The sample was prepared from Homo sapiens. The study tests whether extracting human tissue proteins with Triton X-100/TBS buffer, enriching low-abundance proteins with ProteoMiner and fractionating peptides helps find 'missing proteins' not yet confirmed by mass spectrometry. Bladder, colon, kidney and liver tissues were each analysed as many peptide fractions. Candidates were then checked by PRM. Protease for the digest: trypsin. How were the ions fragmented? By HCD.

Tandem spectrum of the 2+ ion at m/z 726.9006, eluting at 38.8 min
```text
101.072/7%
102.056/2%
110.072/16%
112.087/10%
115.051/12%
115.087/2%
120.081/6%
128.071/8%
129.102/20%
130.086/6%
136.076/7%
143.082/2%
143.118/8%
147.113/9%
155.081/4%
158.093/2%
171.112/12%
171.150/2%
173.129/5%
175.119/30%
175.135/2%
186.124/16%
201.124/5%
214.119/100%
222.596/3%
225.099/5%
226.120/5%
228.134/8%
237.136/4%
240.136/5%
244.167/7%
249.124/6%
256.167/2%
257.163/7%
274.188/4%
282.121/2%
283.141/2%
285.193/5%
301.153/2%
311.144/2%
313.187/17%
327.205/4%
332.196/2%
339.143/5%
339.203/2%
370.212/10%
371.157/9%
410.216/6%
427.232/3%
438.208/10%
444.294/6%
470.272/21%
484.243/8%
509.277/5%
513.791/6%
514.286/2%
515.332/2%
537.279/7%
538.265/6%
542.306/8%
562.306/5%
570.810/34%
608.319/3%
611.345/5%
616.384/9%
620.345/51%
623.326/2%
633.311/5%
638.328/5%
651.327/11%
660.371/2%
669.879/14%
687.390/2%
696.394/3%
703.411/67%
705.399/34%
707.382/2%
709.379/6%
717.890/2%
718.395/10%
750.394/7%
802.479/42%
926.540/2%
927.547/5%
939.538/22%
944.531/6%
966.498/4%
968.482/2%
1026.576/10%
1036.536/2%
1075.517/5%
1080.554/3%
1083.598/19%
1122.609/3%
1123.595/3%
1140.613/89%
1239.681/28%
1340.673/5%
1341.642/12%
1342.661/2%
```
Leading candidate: (+43.01)-AVVGGSHVSTAAVVR
Match confidence: secure
Modified residues: carbamylation on the N-terminus; Formula: C61H105N21O20; Mass error: +1.5 ppm; Cleavages seen: 14 of 14; Taxon: Homo sapiens; Neutral mass: 1451.787 Da; Order taken from the database: none
Fragment ions: 110.072 is immonium H | 112.087 is immonium R-17 | 115.051 is b1 | 115.087 is int(AA-28) | 143.082 is int(AA) | 143.118 is int(AV-28) | 158.093 is y1-17 | 171.112 is int(AV) | 175.119 is y1 | 186.124 is a2 | 214.119 is b2 | 225.099 is int(SH) | 237.136 is int(HV) | 256.167 is int(VVG) | 257.163 is y2-17 | 274.188 is y2 | 282.121 is int(GSH) | 285.193 is a3 | 301.153 is int(VGGS) | 313.187 is b3 | 339.143 is int(GGSH) | 370.212 is b4 | 410.216 is b9-18^2 | 427.232 is b5 | 444.294 is y4 | 470.272 is y9^2 | 513.791 is y10^2 | 515.332 is y5 | 542.306 is y11^2 | 562.306 is y12-17^2 | 570.810 is y12^2 | 611.345 is y13-18^2 | 616.384 is y6 | 620.345 is y13^2 | 623.326 is a7 | 633.311 is b7-18 | 651.327 is b7 | 669.879 is y14^2 | 703.411 is y7 | 717.890 is p-18^2 | 718.395 is p-17^2 | 750.394 is b8 | 802.479 is y8 | 939.538 is y9 | 1026.576 is y10 | 1080.554 is b12 | 1083.598 is y11 | 1122.609 is y12-18 | 1123.595 is y12-17 | 1140.613 is y12 | 1239.681 is y13